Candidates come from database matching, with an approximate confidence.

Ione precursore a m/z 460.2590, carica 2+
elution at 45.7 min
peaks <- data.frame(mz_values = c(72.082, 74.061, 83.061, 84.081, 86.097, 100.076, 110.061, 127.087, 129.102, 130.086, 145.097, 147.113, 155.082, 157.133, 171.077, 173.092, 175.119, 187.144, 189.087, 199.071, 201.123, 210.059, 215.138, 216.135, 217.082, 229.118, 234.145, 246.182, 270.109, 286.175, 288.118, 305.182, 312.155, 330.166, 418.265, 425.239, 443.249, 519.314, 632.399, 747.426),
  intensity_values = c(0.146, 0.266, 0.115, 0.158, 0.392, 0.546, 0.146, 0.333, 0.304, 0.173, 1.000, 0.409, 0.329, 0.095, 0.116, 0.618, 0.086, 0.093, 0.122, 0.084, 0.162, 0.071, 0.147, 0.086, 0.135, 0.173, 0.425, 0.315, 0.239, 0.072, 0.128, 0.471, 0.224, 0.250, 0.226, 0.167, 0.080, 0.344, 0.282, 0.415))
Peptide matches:
1) ATDLTLASK (99%)
Chemical formula: C39H70N10O15
Matched intensity: 79%
Protein: Myosin-4 (unc-54, P02566)
Location: 542-550
Taxon: Caenorhabditis elegans
Measured neutral mass: 918.503 Da
Marked peaks:
T immonium 74.061
K-17 immonium 84.081
L/I immonium 86.097
y1-18 129.102
y1-17 130.086
a2 145.097
y1 147.113
b2-18 155.082
b2 173.092
internal LT-28 187.144
internal TD-28 189.087
internal TD-18 199.071
y4-17(2+) 201.123
internal LT 215.138
y2-18 216.135
internal TD 217.082
internal DL 229.118
y2 234.145
b3-18 270.109
internal TLA 286.175
b3 288.118
y3 305.182
internal TDL-18 312.155
internal TDL 330.166
y4 418.265
internal DLTL 443.249
y5 519.314
y6 632.399
y7 747.426

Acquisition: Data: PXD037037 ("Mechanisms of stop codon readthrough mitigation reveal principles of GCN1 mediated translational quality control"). Species in the dataset: Caenorhabditis elegans and Homo sapiens. Cleavage enzyme: trypsin. Acquisition: HCD on Q Exactive HF.